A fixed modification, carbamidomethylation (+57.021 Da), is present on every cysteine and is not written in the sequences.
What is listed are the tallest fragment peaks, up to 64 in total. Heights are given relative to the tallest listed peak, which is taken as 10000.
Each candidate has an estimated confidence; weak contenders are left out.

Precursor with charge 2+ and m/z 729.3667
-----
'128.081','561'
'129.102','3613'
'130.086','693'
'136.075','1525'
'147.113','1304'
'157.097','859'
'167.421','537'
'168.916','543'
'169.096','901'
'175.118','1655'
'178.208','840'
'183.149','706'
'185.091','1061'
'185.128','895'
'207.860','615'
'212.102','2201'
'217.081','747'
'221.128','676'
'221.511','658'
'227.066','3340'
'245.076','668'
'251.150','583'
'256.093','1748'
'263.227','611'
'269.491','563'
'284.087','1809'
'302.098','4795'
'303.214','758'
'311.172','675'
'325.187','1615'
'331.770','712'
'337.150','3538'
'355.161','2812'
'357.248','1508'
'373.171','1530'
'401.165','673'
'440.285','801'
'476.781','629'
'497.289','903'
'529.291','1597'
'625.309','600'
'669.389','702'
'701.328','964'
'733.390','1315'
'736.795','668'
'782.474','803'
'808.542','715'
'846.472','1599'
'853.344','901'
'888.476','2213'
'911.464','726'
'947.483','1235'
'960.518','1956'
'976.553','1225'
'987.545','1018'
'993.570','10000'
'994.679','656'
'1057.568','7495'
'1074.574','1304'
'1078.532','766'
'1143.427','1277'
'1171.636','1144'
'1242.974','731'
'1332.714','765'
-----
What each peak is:
- y1 +K, 147.11
- y3 +PI, 357.25
- y6 +TQM[Oxidation], 733.39
- y7 +L, 846.47
- y8 +N, 960.52
- y9 +P, 1057.57
- y9++, 529.29
- b2 +ED, 245.08
- b3 +G, 302.10
- b4 +V, 401.17
- y1-H2O, 129.10
- y1-NH3, 130.09
- y4-CH4SO, 440.29
- y6-CH4SO, 669.39
- y7-CH4SO, 782.47
- y9-CH4SO, 993.57
- y9-CH4SO++, 497.29
- b2-H2O, 227.07
- b3-H2O, 284.09
- a2, 217.08
- a4, 373.17
- int VPN, 311.17
- int PNL, 325.19
- int PNLTQM[Oxidation], 701.33
Interpretation: EDGVPNLTQM[Oxidation]PIK
Probability: 0.99
Could also be: nothing close
Modifications: oxidation on M10
Precursor error: -3.0 ppm
Share of listed intensity explained: 55%
Bonds covered: 8 of 12
From protein: Multicopper oxidase, type 3 (Fjoh_3078, A5FFC4)
Position in protein: 199-211
Neutral mass: 1456.719 Da
Order taken from the database: E1-D2, T8-M10, P11-I12

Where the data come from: Organism of origin: Flavobacterium johnsoniae UW101. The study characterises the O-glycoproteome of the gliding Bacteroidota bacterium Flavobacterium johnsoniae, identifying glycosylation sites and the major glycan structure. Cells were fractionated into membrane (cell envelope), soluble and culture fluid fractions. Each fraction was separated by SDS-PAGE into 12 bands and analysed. Recorded for this sample: strain: UW101; extract: SDS-PAGE gel bands, trypsin digest. The proteins underwent trypsin digestion. What were the spectra measured on? Orbitrap Fusion Lumos.